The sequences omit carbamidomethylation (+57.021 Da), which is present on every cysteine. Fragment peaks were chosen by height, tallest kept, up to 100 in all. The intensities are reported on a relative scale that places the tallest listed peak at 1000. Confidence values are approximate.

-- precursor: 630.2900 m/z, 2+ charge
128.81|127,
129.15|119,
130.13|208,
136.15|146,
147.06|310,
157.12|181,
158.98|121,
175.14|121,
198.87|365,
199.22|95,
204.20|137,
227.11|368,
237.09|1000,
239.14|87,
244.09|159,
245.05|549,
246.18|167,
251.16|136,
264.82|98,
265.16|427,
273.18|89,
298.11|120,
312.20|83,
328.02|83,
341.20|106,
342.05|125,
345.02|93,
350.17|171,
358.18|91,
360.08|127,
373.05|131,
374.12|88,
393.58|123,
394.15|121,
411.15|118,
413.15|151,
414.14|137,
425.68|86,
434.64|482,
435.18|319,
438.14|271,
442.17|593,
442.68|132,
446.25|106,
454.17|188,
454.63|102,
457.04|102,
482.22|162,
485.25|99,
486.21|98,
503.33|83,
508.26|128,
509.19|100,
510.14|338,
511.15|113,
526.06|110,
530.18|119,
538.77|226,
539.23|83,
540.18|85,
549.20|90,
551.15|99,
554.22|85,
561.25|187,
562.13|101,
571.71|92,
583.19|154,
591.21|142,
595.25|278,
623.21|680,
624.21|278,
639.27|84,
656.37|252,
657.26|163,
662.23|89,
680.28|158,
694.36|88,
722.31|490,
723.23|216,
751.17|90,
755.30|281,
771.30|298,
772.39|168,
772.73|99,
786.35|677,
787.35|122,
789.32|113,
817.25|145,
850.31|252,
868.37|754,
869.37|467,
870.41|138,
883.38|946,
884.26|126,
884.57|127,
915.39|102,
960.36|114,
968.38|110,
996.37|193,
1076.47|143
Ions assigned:
147.06 y1
227.11 b2-H2O
245.05 b2
246.18 y2
341.20 y3-H2O
434.64 y7^2
639.27 y5-NH3
656.37 y5
771.30 y6
772.39 y6 13C
868.37 y7
869.37 y7 13C
996.37 b8-H2O
Plausible peptides:
1. EDFPDCHLVK (99%)
Modifications: only the fixed ones
Formula: C55H82N14O18S
Precursor mass error: +0.2 ppm
Share of listed intensity explained: 21%
Backbone bonds with an ion: 6 of 9
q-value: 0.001
Source protein: UDP-sulfoquinovose synthase (Tery_0398, Q119G0)
Observed mass: 1258.565 Da
Order not fixed by the main ion series: E1-D2, C6-L8

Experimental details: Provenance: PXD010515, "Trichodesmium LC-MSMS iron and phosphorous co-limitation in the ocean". Origin (species): Trichodesmium erythraeum IMS101. Sample details: strain: IMS101. Peptides were generated by digestion with trypsin. Mass spectrometer used: Orbitrap Fusion. Fragment tolerance: 0.5 m/z.